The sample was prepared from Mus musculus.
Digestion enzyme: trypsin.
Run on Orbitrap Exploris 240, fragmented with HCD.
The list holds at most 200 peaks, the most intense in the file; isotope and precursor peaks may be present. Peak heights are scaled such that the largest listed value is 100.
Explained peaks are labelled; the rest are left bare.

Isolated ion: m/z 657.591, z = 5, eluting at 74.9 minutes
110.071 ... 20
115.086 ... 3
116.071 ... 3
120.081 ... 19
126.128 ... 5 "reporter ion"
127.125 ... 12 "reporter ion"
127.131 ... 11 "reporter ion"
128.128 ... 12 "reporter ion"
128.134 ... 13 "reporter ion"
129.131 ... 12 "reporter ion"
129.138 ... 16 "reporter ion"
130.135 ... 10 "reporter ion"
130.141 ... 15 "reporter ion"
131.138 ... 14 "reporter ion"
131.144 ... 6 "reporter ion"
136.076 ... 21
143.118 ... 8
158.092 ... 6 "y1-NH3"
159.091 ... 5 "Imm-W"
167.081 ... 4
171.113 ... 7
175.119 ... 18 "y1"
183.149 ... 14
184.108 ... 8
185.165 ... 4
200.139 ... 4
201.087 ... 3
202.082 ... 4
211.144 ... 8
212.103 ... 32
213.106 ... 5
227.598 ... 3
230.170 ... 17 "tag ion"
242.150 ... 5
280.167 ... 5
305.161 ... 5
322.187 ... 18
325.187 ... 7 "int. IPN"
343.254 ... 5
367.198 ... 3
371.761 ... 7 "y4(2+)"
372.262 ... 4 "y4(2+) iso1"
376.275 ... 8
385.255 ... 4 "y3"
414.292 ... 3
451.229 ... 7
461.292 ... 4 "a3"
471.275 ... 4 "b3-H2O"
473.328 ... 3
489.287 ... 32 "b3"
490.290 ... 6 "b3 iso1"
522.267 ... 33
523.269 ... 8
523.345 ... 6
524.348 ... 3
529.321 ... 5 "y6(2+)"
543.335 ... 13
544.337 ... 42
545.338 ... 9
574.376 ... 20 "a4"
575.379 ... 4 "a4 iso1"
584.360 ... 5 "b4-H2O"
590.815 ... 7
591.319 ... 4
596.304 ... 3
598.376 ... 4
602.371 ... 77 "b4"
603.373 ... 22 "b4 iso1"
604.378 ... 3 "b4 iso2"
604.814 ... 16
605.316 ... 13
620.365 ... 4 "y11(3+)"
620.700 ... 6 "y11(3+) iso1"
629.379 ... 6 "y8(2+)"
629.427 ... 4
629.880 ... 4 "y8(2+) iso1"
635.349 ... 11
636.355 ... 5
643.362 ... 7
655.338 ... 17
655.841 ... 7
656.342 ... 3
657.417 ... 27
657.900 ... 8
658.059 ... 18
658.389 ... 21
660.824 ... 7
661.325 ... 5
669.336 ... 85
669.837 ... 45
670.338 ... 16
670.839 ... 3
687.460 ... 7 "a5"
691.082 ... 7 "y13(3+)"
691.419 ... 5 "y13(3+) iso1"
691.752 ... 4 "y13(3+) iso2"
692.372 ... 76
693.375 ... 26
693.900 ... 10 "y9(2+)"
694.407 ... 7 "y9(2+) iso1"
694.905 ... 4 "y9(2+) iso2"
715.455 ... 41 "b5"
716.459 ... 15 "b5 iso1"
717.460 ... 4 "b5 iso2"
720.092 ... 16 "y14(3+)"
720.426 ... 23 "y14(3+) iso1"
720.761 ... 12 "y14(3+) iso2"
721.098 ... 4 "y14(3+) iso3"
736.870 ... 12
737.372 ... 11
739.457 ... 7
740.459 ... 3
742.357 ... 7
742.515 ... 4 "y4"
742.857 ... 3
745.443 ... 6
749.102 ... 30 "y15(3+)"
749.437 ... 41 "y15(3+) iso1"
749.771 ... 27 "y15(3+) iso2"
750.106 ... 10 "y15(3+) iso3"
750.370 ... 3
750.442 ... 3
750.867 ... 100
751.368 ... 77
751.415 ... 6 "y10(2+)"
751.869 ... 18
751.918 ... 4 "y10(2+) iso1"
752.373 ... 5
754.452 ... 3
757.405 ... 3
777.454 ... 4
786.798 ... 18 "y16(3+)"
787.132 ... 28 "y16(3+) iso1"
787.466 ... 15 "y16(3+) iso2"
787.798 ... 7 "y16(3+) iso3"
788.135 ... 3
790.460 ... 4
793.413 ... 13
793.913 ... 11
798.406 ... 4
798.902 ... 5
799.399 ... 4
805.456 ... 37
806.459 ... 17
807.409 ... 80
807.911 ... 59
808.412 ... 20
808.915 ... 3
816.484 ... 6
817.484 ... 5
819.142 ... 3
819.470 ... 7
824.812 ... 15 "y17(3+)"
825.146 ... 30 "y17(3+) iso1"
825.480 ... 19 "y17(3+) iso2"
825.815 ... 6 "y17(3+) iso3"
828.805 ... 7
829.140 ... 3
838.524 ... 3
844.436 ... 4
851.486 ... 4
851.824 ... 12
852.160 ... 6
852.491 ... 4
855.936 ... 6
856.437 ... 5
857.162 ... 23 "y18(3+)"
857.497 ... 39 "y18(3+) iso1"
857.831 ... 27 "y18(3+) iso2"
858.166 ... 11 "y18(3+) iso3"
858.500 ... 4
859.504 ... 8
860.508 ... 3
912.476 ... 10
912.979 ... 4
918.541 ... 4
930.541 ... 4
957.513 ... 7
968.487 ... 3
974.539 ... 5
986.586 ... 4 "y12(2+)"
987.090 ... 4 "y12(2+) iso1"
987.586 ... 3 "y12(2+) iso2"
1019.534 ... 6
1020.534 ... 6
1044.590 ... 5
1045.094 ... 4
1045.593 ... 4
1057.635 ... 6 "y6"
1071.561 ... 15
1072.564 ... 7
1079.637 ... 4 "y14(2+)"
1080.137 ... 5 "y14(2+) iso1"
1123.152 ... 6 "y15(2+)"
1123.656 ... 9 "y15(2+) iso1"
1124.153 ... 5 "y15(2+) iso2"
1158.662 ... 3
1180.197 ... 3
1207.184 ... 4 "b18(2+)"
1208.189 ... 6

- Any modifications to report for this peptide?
  Yes. What should be reported: a TMT 6/10/11-plex tag on the N-terminus, a TMT 6/10/11-plex tag on K13 and a TMT 6/10/11-plex tag on K20.

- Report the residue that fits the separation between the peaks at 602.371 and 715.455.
  The gap comes to 113.084. The residue that fits is leucine or isoleucine (L/I), residue mass 113.084.

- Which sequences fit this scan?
  [+229.1629]-GTTLIPNLSSVLK[+229.1629]DETVWEK[+229.1629]PLR 0.99
Looks chimeric with: [+229.1629]-IANDNSLNHEYLPILGLAEFR [z=4] - y2 322.187, b2 414.292, y3 451.229, y4 522.267, y5 635.349, b4 643.362, y6 692.372, b5 757.405, y7 805.456, b6 844.436, y8 918.541, b7 957.513, b8 1071.561